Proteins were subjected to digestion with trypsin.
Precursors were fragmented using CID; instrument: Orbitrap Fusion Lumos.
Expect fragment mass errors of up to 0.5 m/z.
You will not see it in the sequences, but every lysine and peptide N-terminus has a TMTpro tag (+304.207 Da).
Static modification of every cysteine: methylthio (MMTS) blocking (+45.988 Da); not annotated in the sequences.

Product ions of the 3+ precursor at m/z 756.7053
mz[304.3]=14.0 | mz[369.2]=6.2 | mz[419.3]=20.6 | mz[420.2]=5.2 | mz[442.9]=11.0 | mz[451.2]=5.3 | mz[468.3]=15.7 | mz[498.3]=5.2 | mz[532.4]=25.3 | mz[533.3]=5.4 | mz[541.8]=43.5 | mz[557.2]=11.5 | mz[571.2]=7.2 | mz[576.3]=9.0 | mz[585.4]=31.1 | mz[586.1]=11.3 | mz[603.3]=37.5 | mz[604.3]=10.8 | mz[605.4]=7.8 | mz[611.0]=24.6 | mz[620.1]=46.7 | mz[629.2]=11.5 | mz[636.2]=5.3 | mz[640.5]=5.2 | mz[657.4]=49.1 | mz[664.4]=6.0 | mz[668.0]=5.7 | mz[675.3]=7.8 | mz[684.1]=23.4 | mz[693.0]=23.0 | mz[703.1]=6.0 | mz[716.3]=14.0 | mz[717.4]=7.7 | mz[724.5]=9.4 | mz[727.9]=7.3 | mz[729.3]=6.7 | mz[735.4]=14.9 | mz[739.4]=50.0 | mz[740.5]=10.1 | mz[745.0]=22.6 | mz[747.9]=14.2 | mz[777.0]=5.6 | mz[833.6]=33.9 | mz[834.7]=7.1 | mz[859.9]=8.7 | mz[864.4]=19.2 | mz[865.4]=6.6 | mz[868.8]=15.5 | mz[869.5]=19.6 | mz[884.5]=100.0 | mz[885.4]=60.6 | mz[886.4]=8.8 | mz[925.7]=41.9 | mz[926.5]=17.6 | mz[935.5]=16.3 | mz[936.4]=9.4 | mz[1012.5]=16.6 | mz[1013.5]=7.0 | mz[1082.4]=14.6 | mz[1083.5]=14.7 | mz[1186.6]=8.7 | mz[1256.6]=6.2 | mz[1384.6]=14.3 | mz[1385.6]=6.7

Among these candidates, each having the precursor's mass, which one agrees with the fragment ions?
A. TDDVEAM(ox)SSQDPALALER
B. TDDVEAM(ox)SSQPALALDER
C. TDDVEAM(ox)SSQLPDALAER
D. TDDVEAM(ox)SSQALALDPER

B fits best. Matched b and y fragment ions: 13 for A, 17 for B, 13 for C and 14 for D.

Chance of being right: 99%
Peak identities: 884.5 (y8); 885.4 (y8 M+1); 620.1 (b9-18^2); 925.7 (b15^2); 603.3 (y5); 833.6 (b13^2); 532.4 (y4); 684.1 (b10-18^2); 693.0 (b10^2); 419.3 (y3); 864.4 (b5); 1012.5 (y9); 935.5 (b6); 468.3 (b6^2); 868.8 (b14^2); 735.4 (b4); 1082.4 (b7); 1384.6 (b10); 716.3 (y6); 304.3 (y2); 629.2 (b9^2); 442.9 (y8^2); 604.3 (y5 M+1); 936.4 (b6 M+1); 859.9 (b14-18^2); 1186.6 (y11); 1013.5 (y9 M+1); 1385.6 (b10 M+1); 1256.6 (b9); 703.1 (y13^2); 777.0 (b12^2); 533.3 (y4 M+1); 636.2 (b3); 420.2 (y3 M+1)